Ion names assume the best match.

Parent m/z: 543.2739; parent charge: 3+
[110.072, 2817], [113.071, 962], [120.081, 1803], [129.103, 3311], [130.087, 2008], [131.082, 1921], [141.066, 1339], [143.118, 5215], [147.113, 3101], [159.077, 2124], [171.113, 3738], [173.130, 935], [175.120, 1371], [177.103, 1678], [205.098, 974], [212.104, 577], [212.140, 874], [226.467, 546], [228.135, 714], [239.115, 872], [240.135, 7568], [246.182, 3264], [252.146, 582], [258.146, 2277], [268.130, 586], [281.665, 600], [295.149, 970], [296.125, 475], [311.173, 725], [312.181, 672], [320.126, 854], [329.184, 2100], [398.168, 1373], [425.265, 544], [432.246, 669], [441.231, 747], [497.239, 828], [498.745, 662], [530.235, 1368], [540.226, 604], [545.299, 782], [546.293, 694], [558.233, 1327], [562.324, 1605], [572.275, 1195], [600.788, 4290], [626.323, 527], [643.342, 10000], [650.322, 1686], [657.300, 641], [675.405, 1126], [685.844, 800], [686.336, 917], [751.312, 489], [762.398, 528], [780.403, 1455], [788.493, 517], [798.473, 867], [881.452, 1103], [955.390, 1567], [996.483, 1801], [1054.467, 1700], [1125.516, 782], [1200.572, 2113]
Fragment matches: 147.113 y1 +K | 246.182 y2 +V | 432.246 y4 +GE | 546.293 y5 +N | 643.342 y6 +P | 780.403 y7 +H | 881.452 y8 +T | 441.231 y8++ | 996.483 y9 +D | 498.745 y9++ | 572.275 y10++ +F | 1200.572 y11 +G | 600.788 y11++ | 650.322 y12++ +V | 685.844 y13++ +A | 159.077 b2 +GT | 258.146 b3 +V | 329.184 b4 +A | 129.103 y1-H2O | 130.087 y1-NH3 | 626.323 y6-NH3 | 762.398 y7-H2O | 141.066 b2-H2O | 240.135 b3-H2O | 311.173 b4-H2O | 131.082 a2 | 143.118 internal VA-CO | 171.113 internal VA | 177.103 internal GF-CO | 205.098 internal GF | 212.104 internal PN | 228.135 internal AVG | 239.115 internal TH | 320.126 internal GFD | 398.168 internal PNGE | 497.239 internal PNGEV | 110.072 imm(H) | 120.081 imm(F)
Sequences that fit:
- GTVAVGFDTHPNGEVK (0.99)
Molecular formula: C71H110N20O24; Calculated mass: 1626.8002 Da; Precursor error: -0.2 ppm; Backbone bonds with an ion: 13 of 15; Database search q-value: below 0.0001

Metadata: Protein cleavage by trypsin. The peptide ions were fragmented by HCD.